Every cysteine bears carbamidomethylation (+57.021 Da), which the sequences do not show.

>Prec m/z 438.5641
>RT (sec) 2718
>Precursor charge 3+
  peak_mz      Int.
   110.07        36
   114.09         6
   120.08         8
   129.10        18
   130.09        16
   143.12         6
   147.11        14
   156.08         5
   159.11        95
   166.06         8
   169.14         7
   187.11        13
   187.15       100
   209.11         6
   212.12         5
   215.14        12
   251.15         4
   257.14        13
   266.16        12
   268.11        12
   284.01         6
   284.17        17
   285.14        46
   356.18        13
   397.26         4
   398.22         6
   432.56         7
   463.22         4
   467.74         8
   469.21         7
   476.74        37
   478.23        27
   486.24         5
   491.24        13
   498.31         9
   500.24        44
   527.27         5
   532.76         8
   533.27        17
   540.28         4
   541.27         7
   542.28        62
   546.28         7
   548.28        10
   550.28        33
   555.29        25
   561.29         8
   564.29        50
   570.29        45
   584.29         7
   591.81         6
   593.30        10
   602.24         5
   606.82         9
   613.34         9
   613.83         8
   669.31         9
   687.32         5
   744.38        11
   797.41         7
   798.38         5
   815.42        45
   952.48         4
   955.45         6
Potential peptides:
1. TLFHAMDTLHK | 99%
Modifications: none
Calculated mass: 1312.6598 Da
Share of listed intensity explained: 42%
Cleavages seen: 10 of 10
From protein: Metastasis-associated protein MTA1 (MTA1, Q13330)
Protein positions: 250-260
Taxon: Homo sapiens
Observed mass: 1312.670 Da
Ions assigned: imm. H 110.07 | imm. F 120.08 | y1-H2O 129.10 | y1-NH3 130.09 | y1 147.11 | a2 187.15 | b2 215.14 | y2-H2O 266.16 | y2 284.17 | internal FHA 356.18 | y3 397.26 | internal LFH 398.22 | precursor-H2O³⁺ 432.56 | y8-H2O²⁺ 467.74 | y8²⁺ 476.74 | y4 498.31 | y9-H2O²⁺ 541.27 | y9²⁺ 550.28 | b10²⁺ 584.29 | y10²⁺ 606.82 | y5 613.34 | y6 744.38 | y7-H2O 797.41 | y7 815.42 | y8 952.48

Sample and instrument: The sample was sourced from Homo sapiens. Tandem mass spectra were obtained by HCD.